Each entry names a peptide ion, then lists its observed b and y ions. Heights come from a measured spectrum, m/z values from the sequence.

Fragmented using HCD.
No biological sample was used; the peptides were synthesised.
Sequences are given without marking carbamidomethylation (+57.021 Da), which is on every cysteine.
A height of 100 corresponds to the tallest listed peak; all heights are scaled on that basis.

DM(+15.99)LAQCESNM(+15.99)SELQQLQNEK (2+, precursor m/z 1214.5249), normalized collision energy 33
147.113: 13 "y1+"
263.070: 100 "b2+"
376.154: 61 "b3+"
390.198: 25 "y3+"
447.191: 17 "b4+"
518.257: 20 "y4+"
631.341: 40 "y5+"
887.458: 20 "y7+"
1000.542: 18 "y8+"

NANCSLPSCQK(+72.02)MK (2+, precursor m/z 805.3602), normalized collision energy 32
147.113: 68 "y1+"
186.087: 100 "b2+"
278.153: 25 "y2+"
300.130: 79 "b3+"
460.161: 15 "b4+"
478.269: 89 "y3+"
606.328: 38 "y4+"
1332.567: 5 "b11+"
1424.633: 66 "y11+"

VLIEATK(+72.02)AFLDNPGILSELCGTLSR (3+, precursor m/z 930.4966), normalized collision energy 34
175.119: 100 "y1+"
213.160: 21 "b2+"
375.235: 22 "y3+"
533.304: 26 "y5+"

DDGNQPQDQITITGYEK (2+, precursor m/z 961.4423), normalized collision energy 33
147.113: 13 "y1+"
231.061: 24 "b2+"
276.155: 12 "y2+"
288.083: 10 "b3+"
402.126: 38 "b4+"
439.219: 9 "y3+"
496.240: 27 "y4+"
530.184: 24 "b5+"
597.288: 58 "y5+"
696.854: 17 "y12++"
710.372: 20 "y6+"
811.420: 59 "y7+"
924.504: 19 "y8+"
1052.562: 11 "y9+"
1111.465: 2 "b10+"
1167.589: 21 "y10+"
1295.648: 7 "y11+"
1392.701: 100 "y12+"